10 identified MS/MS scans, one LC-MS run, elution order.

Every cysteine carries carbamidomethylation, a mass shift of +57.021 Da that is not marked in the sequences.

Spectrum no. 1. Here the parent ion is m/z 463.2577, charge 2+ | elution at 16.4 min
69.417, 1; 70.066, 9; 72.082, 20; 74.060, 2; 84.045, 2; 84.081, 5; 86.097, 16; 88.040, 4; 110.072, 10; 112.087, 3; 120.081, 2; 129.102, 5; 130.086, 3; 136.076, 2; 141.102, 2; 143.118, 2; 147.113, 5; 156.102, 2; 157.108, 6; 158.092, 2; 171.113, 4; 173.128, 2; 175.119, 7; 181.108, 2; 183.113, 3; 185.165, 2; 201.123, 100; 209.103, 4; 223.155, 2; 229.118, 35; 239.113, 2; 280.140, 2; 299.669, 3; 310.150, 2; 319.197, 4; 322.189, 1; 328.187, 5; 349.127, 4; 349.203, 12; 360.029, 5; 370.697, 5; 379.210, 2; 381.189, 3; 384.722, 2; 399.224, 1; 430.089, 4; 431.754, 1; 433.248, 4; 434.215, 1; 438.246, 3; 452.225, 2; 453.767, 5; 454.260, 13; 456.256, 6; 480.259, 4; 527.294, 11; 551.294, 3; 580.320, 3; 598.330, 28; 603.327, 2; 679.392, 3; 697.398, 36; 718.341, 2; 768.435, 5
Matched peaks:
147.113 → y_1
319.197 → y_3
456.256 → y_4
527.294 → y_5
598.330 → y_6
299.669 → y_6++
697.398 → y_7
349.203 → y_7++
229.118 → b_2
328.187 → b_3
399.224 → b_4
129.102 → y_1-H2O
130.086 → y_1-NH3
438.246 → y_4-H2O
580.320 → y_6-H2O
679.392 → y_7-H2O
88.040 → a_1
201.123 → a_2
143.118 → internal VA-CO
171.113 → internal VA
181.108 → internal AH-CO
209.103 → internal AH
239.113 → internal HT
280.140 → internal AAH
310.150 → internal AHT
379.210 → internal VAAH
381.189 → internal AAHT
72.082 → immonium V
74.060 → immonium T
84.081 → immonium K-NH3
86.097 → immonium L/I
110.072 → immonium H
Potential peptides:
#1 DIVAAHTAK (almost certain, 99%)

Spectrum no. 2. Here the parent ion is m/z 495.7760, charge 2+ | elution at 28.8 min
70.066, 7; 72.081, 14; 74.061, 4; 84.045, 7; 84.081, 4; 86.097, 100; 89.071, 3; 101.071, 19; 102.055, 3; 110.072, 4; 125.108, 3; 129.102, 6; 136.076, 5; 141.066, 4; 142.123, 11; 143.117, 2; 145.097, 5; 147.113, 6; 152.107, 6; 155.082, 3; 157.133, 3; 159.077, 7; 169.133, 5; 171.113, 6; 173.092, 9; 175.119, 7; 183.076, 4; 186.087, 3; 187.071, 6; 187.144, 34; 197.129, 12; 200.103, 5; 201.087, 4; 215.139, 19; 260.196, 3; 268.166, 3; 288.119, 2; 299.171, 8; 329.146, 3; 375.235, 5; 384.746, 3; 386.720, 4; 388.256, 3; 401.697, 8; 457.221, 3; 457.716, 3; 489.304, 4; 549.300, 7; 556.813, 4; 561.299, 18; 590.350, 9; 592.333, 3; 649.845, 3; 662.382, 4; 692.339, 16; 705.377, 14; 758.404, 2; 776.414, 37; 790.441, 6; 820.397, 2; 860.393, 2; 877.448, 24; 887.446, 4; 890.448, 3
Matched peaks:
147.113 → y_1
260.196 → y_2
388.256 → y_3
489.304 → y_4
590.350 → y_5
705.377 → y_6
776.414 → y_7
215.139 → b_2
129.102 → y_1-H2O
758.404 → y_7-H2O
197.129 → b_2-H2O
268.166 → b_3-H2O
187.144 → a_2
145.097 → internal TA-CO
155.082 → internal TA-H2O
159.077 → internal AD-CO
173.092 → internal TA
187.071 → internal AD
288.119 → internal TAD
74.061 → immonium T
84.045 → immonium Q-NH3
84.081 → immonium K-NH3
86.097 → immonium L/I
101.071 → immonium Q
Potential peptides:
#1 LTADTTQLK (almost certain, 99%)
Likely also present: LGQMGETVR (2+, m/z 495.75): b_2 171.113, y_1 175.119, b_3 299.171, y_3 375.235, y_5 561.299, y_6 692.339, y_7 820.397

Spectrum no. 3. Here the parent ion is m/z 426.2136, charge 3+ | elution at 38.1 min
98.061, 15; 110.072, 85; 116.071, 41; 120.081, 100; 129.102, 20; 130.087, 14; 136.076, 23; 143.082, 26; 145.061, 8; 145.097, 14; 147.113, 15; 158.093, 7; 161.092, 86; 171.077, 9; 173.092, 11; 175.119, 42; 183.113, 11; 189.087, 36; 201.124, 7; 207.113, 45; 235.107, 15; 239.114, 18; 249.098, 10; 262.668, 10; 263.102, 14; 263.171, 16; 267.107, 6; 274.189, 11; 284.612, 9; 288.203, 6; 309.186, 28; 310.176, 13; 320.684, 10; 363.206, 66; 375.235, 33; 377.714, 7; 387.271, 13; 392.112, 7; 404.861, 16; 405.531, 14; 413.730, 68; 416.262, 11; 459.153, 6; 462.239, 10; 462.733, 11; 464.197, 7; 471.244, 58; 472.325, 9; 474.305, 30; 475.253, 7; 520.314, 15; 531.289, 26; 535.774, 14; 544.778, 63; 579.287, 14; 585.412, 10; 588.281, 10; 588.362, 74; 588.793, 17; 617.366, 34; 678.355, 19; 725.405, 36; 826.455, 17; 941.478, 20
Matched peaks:
175.119 → y_1
288.203 → y_2
375.235 → y_3
474.305 → y_4
725.405 → y_6
363.206 → y_6++
826.455 → y_7
413.730 → y_7++
941.478 → y_8
471.244 → y_8++
544.778 → y_9++
189.087 → b_2
158.093 → y_1-NH3
462.239 → y_8-H2O++
462.733 → y_8-NH3++
535.774 → y_9-H2O++
579.287 → y_10-H2O++
171.077 → b_2-H2O
161.092 → a_2
183.113 → internal SI-H2O
201.124 → internal SI
207.113 → internal SF-CO
235.107 → internal SF
239.114 → internal TH
263.102 → internal FD
110.072 → immonium H
120.081 → immonium F
Potential peptides:
#1 TSFDTHNVSIR (almost certain, 99%)

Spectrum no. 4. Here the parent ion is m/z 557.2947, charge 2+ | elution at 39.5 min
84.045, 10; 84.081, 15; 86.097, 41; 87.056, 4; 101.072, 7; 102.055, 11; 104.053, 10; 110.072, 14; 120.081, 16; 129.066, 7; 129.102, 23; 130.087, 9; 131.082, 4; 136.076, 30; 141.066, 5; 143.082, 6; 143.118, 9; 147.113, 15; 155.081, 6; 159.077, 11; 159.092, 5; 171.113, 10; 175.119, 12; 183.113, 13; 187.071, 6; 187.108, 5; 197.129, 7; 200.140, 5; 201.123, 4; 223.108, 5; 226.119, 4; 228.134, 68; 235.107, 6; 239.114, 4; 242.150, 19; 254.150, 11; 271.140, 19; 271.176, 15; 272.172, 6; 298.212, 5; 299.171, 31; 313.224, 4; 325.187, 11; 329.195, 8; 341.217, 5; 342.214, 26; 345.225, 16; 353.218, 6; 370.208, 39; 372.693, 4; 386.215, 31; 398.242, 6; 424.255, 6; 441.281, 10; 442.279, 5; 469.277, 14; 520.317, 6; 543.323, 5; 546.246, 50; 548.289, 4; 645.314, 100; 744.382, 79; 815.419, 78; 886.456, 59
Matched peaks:
175.119 → y_1
329.195 → y_3
386.215 → y_4
546.246 → y_5
645.314 → y_6
744.382 → y_7
372.693 → y_7++
815.419 → y_8
886.456 → y_9
129.066 → b_2
228.134 → b_3
299.171 → b_4
370.208 → b_5
469.277 → b_6
101.072 → a_2
200.140 → a_3
271.176 → a_4
342.214 → a_5
441.281 → a_6
548.289 → precursor-H2O++
143.082 → internal AA
143.118 → internal VA-CO
155.081 → internal GP
171.113 → internal VA
242.150 → internal VAA
341.217 → internal VAAV
Potential peptides:
#1 AGVAAVVCGPGR (almost certain, 99%)

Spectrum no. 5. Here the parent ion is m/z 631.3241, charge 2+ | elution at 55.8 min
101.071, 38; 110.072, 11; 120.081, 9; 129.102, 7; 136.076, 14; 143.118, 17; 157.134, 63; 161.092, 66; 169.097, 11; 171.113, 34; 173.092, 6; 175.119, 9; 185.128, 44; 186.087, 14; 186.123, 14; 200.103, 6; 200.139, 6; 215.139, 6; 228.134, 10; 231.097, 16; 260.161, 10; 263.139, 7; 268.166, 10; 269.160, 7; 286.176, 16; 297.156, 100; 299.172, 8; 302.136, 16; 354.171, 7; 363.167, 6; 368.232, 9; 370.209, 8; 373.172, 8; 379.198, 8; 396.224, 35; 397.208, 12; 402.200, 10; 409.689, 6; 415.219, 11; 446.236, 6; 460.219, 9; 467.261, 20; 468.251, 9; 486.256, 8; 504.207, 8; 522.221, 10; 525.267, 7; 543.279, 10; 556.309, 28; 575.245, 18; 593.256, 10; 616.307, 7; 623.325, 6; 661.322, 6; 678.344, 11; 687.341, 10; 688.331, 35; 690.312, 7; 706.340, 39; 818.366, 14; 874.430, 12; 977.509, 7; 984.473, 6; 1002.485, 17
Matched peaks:
161.092 → y_2
260.161 → y_3
556.309 → y_6
185.128 → b_2
286.176 → b_3
415.219 → b_4
486.256 → b_5
543.279 → b_6
706.340 → b_7
874.430 → b_9
1002.485 → b_10
370.209 → y_4-H2O
268.166 → b_3-H2O
397.208 → b_4-H2O
525.267 → b_6-H2O
688.331 → b_7-H2O
984.473 → b_10-H2O
157.134 → a_2
678.344 → a_7
143.118 → internal VA-CO
169.097 → internal PA
171.113 → internal VA
200.103 → internal AQ
200.139 → internal QV-CO
215.139 → internal IT
228.134 → internal QV
231.097 → internal TE
297.156 → internal PAQ
299.172 → internal AQV
302.136 → internal TEA
396.224 → internal PAQV
460.219 → internal YPAQ
467.261 → internal PAQVA
101.071 → immonium Q
136.076 → immonium Y
Potential peptides:
#1 AITEAGYPAQVAA (almost certain, 99%)

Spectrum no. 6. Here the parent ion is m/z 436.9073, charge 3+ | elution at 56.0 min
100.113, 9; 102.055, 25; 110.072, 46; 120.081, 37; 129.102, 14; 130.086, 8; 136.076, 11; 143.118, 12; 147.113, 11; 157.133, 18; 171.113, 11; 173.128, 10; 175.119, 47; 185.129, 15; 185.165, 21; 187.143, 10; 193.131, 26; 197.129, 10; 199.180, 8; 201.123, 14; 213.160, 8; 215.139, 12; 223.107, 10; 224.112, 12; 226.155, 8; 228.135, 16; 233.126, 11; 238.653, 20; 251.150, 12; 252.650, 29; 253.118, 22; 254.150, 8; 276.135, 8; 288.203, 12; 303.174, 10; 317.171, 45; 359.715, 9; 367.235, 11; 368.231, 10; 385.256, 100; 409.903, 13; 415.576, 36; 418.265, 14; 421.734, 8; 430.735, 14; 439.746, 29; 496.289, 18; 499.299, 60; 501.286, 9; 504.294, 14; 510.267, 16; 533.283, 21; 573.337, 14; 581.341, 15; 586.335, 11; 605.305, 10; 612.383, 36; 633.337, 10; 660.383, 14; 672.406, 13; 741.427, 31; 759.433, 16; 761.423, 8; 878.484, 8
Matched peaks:
175.119 → y_1
288.203 → y_2
385.256 → y_3
193.131 → y_3++
499.299 → y_4
612.383 → y_5
741.427 → y_6
878.484 → y_7
439.746 → y_7++
496.289 → y_8++
581.341 → y_10++
368.231 → y_3-NH3
254.150 → b_3-CH4SO
367.235 → b_4-CH4SO
504.294 → b_5-CH4SO
633.337 → b_6-CH4SO
415.576 → precursor-CH4SO+++
102.055 → immonium E
110.072 → immonium H
Potential peptides:
#1 M(ox)GILHEINPIR (almost certain, 99%)

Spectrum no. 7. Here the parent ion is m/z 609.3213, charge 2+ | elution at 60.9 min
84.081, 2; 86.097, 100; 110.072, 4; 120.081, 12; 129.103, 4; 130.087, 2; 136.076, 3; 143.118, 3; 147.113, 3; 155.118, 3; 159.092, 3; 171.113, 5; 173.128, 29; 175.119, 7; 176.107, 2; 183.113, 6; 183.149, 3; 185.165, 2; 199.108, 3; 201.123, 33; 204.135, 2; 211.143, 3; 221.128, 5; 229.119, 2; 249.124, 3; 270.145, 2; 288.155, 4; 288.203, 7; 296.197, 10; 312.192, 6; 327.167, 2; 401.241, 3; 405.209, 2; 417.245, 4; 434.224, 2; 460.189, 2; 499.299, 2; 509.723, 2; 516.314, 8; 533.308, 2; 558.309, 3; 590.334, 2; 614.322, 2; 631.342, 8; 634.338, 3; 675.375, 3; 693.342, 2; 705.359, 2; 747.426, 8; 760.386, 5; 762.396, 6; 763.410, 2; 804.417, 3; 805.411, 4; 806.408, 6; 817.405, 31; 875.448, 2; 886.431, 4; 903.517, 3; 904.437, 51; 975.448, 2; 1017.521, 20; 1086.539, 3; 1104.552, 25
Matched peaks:
175.119 → y_1
288.203 → y_2
417.245 → y_3
516.314 → y_4
631.342 → y_5
760.386 → y_6
817.405 → y_7
904.437 → y_8
1017.521 → y_9
1104.552 → y_10
201.123 → b_2
401.241 → b_4
886.431 → y_8-H2O
1086.539 → y_10-H2O
183.113 → b_2-H2O
296.197 → b_3-H2O
173.128 → a_2
229.119 → internal VE
270.145 → internal SLS-H2O
288.155 → internal SLS
86.097 → immonium L/I
Potential peptides:
#1 ISLSGEDVELR (almost certain, 99%)

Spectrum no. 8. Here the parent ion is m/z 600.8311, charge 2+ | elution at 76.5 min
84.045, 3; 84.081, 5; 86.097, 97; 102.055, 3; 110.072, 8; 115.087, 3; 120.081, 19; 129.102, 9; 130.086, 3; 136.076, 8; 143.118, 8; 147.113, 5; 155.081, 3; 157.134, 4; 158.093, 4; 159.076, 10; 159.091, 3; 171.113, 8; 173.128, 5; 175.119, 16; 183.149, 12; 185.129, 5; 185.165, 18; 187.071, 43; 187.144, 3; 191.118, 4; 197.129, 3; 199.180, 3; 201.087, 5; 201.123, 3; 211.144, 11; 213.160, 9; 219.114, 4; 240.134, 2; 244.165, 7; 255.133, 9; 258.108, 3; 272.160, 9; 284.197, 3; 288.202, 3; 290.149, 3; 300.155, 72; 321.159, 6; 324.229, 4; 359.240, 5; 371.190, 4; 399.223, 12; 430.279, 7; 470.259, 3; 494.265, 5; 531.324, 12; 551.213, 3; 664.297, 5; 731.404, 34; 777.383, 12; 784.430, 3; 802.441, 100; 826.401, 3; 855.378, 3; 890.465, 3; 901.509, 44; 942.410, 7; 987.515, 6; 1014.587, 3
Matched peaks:
175.119 → y_1
288.202 → y_2
359.240 → y_3
430.279 → y_4
531.324 → y_5
731.404 → y_7
802.441 → y_8
901.509 → y_9
1014.587 → y_10
187.071 → b_2
300.155 → b_3
399.223 → b_4
470.259 → b_5
158.093 → y_1-NH3
784.430 → y_8-H2O
159.076 → a_2
272.160 → a_3
143.118 → internal VA-CO
157.134 → internal AL-CO
171.113 → internal VA
185.129 → internal AL
185.165 → internal LV-CO
201.087 → internal AE
213.160 → internal LV
284.197 → internal ALV
371.190 → internal VAEA
84.045 → immonium E-H2O
86.097 → immonium L/I
102.055 → immonium E
Potential peptides:
#1 DALVAEATAALR (almost certain, 99%)

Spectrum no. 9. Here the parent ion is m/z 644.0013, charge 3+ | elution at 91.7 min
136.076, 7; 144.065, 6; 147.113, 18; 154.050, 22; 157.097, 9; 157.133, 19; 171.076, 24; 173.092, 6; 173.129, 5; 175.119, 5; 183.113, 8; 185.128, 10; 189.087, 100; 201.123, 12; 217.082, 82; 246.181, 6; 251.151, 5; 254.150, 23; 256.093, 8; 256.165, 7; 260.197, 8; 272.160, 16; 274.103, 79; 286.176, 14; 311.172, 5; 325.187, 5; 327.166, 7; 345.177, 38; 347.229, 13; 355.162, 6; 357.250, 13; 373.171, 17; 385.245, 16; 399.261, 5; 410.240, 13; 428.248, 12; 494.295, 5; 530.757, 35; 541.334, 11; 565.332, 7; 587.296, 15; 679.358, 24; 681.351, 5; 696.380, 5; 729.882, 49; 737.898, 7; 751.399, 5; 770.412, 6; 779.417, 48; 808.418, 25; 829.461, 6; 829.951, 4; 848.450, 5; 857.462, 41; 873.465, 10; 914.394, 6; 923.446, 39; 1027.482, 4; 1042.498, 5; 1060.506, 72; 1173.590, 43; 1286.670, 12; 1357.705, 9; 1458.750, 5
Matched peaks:
147.113 → y_1
260.197 → y_2
347.229 → y_3
494.295 → y_4
565.332 → y_5
751.399 → y_7
808.418 → y_8
923.446 → y_9
1060.506 → y_10
530.757 → y_10++
1173.590 → y_11
587.296 → y_11++
1286.670 → y_12
1357.705 → y_13
679.358 → y_13++
1458.750 → y_14
729.882 → y_14++
779.417 → y_15++
857.462 → y_17++
217.082 → b_2
274.103 → b_3
373.171 → b_4
1042.498 → y_10-H2O
770.412 → y_15-H2O++
848.450 → y_17-H2O++
256.093 → b_3-H2O
355.162 → b_4-H2O
189.087 → a_2
345.177 → a_4
157.097 → internal GV
157.133 → internal AI-CO
173.092 → internal TA
173.129 → internal VT-CO
183.113 → internal VT-H2O
185.128 → internal AI
201.123 → internal VT
251.151 → internal IH
254.150 → internal VTA-H2O
256.165 → internal GVV
272.160 → internal VTA
286.176 → internal TAI
385.245 → internal VTAI
399.261 → internal TAII
Potential peptides:
#1 SEGVVTAIIHDGGEAFSLK (almost certain, 99%)

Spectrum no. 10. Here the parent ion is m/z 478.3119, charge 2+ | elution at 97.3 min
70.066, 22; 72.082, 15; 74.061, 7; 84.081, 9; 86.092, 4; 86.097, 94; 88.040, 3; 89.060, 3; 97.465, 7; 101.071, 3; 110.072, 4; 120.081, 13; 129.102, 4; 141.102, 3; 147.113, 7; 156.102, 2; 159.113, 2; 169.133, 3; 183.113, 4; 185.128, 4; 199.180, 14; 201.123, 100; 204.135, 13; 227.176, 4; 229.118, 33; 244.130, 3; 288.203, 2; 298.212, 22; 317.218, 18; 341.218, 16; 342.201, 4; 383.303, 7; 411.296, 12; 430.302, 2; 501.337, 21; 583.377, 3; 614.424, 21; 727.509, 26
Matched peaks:
147.113 → y_1
204.135 → y_2
317.218 → y_3
430.302 → y_4
501.337 → y_5
614.424 → y_6
727.509 → y_7
229.118 → b_2
342.201 → b_3
129.102 → y_1-H2O
88.040 → a_1
201.123 → a_2
185.128 → internal LA
199.180 → internal II-CO
227.176 → internal II
298.212 → internal ILA
411.296 → internal IILA
84.081 → immonium K-NH3
86.097 → immonium L/I
Potential peptides:
#1 DIILAIIGK (almost certain, 99%)

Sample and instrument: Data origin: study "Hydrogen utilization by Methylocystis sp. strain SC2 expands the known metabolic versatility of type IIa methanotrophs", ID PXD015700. The material is from Methylocystis hydrogenophila. The study tests whether the type IIa methanotroph Methylocystis sp. strain SC2 can use hydrogen together with methane to raise biomass and protein yield. Cultures were grown at different CH4/O2 ratios with or without added H2, and their proteomes were compared by label-free proteomics. Conditions of this sample: strain: SC2; material: cells. The peptides come from proteins digested with trypsin. Tandem mass spectra were obtained on Q Exactive.